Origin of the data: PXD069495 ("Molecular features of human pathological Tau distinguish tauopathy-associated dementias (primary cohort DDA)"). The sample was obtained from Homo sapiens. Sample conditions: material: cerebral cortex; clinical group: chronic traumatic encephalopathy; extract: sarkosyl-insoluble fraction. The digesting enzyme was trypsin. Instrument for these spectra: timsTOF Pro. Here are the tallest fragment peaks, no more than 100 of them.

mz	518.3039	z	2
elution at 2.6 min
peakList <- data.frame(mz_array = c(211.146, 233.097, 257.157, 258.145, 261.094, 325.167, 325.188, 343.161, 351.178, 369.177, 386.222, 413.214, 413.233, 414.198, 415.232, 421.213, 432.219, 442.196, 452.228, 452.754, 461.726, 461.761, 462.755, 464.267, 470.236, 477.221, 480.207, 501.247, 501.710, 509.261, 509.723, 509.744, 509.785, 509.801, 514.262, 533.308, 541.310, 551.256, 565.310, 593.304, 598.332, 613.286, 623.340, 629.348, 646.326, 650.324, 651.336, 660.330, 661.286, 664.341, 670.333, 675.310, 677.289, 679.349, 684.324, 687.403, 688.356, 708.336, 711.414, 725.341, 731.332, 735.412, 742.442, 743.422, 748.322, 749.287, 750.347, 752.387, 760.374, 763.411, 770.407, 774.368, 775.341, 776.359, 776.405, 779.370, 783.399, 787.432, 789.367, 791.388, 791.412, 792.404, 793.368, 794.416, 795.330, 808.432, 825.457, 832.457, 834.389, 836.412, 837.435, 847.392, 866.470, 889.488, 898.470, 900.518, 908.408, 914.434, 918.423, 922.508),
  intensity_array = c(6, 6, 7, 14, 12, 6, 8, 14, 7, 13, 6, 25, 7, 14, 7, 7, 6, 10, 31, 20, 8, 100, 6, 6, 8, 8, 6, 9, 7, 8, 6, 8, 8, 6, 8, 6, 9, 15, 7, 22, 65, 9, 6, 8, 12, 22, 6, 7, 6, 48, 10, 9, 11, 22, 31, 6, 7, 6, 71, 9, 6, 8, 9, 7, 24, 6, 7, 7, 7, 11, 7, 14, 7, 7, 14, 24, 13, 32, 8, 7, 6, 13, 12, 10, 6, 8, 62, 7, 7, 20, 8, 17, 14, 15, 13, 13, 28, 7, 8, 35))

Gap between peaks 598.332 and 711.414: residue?
gap=113.082; residue=leucine or isoleucine (L/I); residue mass=113.084

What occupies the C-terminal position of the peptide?
Lysine, written K.

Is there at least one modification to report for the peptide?
No, there is none to report.

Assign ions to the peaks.
y3+ = 413.214, y4+ = 541.310, y5+ = 598.332, y6+ = 711.414, y7+ = 825.457, y7++ = 413.233, y8+ = 922.508, y8++ = 461.761, b2+ = 211.146, b3+ = 325.188, b8+ = 889.488, y2-H2O+ = 258.145, y7-NH3+ = 808.432, y8-H2O++ = 452.754, b7-H2O+ = 742.442, b7-NH3+ = 743.422, precursor-NH3++ = 509.785, internal GKHE = 452.228

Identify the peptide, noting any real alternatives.
1) LPNLGKHEK 99%

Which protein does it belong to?
Creatine kinase B-type (CKB, P12277), residues 299 to 307.

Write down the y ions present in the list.
y3, y4, y5, y6, y7 and y8.